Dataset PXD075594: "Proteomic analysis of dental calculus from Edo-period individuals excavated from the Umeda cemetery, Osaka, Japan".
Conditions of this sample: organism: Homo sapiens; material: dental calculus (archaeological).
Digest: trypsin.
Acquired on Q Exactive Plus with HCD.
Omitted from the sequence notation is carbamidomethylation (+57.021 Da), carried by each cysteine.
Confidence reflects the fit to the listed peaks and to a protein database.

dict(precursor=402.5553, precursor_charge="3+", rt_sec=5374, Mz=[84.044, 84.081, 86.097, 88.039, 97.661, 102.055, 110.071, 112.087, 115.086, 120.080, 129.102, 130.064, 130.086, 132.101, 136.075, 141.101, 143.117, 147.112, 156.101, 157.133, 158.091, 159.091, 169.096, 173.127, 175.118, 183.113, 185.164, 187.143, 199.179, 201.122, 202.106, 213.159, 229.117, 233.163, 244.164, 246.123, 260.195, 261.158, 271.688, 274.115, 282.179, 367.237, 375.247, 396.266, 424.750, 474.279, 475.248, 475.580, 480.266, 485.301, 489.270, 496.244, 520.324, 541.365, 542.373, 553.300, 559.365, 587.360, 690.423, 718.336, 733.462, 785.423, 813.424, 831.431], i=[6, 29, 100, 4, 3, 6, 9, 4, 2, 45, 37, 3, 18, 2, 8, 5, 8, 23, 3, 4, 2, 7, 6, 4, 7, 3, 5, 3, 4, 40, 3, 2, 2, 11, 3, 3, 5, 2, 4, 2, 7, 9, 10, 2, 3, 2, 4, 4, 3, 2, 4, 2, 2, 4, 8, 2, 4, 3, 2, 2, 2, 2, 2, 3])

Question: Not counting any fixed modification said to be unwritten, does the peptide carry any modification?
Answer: Negative.

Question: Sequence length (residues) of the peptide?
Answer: Residue count: 10.

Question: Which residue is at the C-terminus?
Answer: Lysine, symbol K.

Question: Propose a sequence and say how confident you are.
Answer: {"DIEDLRFGLK": "probable"}

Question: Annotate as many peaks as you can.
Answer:
m/z 86.097: immonium L/I
m/z 120.080: immonium F
m/z 201.122: a2
m/z 129.102: y1-H2O
m/z 84.081: immonium K-NH3
m/z 147.112: y1
m/z 130.086: y1-NH3
m/z 367.237: y6^2
m/z 84.044: immonium E-H2O
m/z 102.055: immonium E
m/z 260.195: y2
m/z 112.087: immonium R-NH3
m/z 489.270: y8^2
m/z 88.039: a1
m/z 480.266: y8-H2O^2
m/z 424.750: y7^2
m/z 733.462: y6
m/z 474.279: internal LRFG
m/z 229.117: b2

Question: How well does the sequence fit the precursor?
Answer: Computed m/z 402.5557, giving -0.9 ppm error.